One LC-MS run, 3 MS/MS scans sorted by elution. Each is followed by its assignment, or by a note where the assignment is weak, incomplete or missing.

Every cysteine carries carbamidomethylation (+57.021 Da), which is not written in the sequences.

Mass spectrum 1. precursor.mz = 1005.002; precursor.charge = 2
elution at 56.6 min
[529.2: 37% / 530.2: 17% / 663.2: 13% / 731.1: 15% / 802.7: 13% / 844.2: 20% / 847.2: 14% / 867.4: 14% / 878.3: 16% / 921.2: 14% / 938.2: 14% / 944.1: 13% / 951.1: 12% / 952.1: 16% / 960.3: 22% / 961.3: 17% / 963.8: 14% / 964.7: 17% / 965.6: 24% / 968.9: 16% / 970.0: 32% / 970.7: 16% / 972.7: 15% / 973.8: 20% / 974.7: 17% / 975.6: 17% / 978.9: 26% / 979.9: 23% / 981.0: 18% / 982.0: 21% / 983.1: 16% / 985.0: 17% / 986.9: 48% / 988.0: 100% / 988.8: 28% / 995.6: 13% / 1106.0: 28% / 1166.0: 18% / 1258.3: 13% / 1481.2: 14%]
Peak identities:
y4: 529.2
y4 13C: 530.2
y6: 731.1
y14(2+): 802.7
y7: 844.2
y15(2+): 867.4
b8-NH3: 921.2
b8: 938.2
Best match: FQELGEAYQVLSDPEKR, probability 65% / other, probability 35%

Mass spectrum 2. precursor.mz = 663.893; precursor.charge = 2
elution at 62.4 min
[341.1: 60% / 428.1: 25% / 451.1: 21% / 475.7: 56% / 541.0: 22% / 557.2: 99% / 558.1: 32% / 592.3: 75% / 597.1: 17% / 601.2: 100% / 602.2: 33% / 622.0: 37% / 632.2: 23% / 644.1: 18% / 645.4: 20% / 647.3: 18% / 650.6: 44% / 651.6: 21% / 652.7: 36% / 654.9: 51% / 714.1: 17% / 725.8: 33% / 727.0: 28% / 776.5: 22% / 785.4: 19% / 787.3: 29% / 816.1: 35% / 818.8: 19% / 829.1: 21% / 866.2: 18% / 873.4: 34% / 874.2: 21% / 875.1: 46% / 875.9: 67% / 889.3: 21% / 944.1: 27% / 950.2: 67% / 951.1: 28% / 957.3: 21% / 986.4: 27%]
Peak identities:
y3: 341.1
y4: 428.1
y5: 541.0
parent-H2O(2+): 654.9
y7: 816.1
y8: 944.1
b9: 986.4
Best match: IGVIQFQISPPK, probability 45% / other, probability 55%

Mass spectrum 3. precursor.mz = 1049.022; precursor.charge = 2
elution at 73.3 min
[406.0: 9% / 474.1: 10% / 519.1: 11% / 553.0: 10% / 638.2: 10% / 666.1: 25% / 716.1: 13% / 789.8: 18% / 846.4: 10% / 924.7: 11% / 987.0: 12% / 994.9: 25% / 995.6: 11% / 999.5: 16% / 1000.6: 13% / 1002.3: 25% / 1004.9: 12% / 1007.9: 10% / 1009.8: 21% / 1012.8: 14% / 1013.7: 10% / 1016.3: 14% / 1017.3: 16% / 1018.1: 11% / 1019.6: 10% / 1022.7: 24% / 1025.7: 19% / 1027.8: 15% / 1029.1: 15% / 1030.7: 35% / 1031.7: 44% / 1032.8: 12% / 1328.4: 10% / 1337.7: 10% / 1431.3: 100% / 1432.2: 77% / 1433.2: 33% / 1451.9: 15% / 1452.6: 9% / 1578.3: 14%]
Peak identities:
b3: 406.0
b4: 519.1
a5: 638.2
b5: 666.1
y13(2+): 716.1
y14(2+): 789.8
y15(2+): 846.4
y13: 1431.3
y13 13C: 1432.2
y14: 1578.3
Best match: YIELFPSSQEELNEALSK, probability 50% / other, probability 50%

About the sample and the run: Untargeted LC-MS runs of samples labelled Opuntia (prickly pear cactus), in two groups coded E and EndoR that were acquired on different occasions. Digestion: trypsin. The spectra were recorded with CID fragmentation. Fragment masses are of low resolution, good to about 0.5 m/z.